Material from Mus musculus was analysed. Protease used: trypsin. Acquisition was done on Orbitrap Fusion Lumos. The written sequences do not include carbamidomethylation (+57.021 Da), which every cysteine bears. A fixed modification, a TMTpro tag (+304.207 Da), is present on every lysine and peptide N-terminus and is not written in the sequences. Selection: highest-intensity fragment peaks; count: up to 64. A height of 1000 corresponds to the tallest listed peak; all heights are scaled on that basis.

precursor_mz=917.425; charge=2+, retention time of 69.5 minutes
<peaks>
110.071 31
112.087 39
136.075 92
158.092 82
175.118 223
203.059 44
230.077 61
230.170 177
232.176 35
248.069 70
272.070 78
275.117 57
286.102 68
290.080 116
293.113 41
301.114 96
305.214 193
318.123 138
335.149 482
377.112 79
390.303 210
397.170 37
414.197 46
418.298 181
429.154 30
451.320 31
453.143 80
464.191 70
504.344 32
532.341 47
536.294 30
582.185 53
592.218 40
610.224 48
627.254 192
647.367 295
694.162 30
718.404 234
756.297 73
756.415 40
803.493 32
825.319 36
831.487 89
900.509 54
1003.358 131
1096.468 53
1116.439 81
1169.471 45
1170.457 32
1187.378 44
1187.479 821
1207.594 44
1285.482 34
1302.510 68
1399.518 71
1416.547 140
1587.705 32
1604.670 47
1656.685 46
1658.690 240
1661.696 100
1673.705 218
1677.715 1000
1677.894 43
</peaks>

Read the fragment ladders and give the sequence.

The precursor, m/z 917.425 with charge state 2+, has neutral mass 1832.835 Da.

y ladder from the C-terminus, baseline water + proton = 19.018:
y1 175.118: +156.100 = R
y2 335.149: +160.031 = C(+57.02)
y3 464.191: +129.042 = E
y4 627.254: +163.063 = Y
y5 756.297: +129.043 = E
y7 1003.358: +247.061 = possibly C(+57.02) + S
y8 1116.439: +113.081 = L/I
y9 1187.479: +71.040 = A
y10 1302.510: +115.031 = D
y11 1416.547: +114.037 = N
Between the last y ion and the whole peptide (MH+): 417.30 = L/I with the terminal +304.21

Reading from the N-terminal end, the b series starts at a proton (1.007):
b1 418.298: +417.291 = L/I with the terminal +304.21
b2 532.341: +114.043 = N
b3 647.367: +115.026 = D
b4 718.404: +71.037 = A
b5 831.487: +113.083 = L/I
b? 1207.594: +376.107 = a gap of unknown composition

Combined: LNDAL<gap 247.061>EYECR. These steps give only the mass of each gap. Leu and Ile weigh the same, so both are written L.

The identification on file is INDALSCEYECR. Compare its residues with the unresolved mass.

247.061 = SC(cam) (calculated 247.063)
Total: 1832.836 Da calculated, 1832.835 Da from the precursor.

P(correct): 99%
Interpreted peaks: imm R-NH3 = 112.087 | imm Y = 136.075 | y_1-NH3 = 158.092 | y_1 = 175.118 | internal-ND = 230.077 | internal-SC = 248.069 | internal-CE-H2O = 272.070 | internal-CE = 290.080 | internal-EY = 293.113 | internal-NDA = 301.114 | intact tag = 305.214 | y_2-NH3 = 318.123 | y_2 = 335.149 | internal-SCE = 377.112 | a_1 = 390.303 | internal-NDAL = 414.197 | b_1 = 418.298 | internal-CEY = 453.143 | y_3 = 464.191 | a_2 = 504.344 | b_2 = 532.341 | internal-CEYE = 582.185 | y_4-NH3 = 610.224 | y_4 = 627.254 | b_3 = 647.367 | b_4 = 718.404 | y_5 = 756.297 | a_5 = 803.493 | b_5 = 831.487 | b_6-H2O = 900.509 | y_7 = 1003.358 | y_8 = 1116.439 | y_9-H2O = 1169.471 | y_9-NH3 = 1170.457 | y_9 = 1187.479 | b_8 = 1207.594 | y_10-NH3 = 1285.482 | y_10 = 1302.510 | y_11-NH3 = 1399.518 | y_11 = 1416.547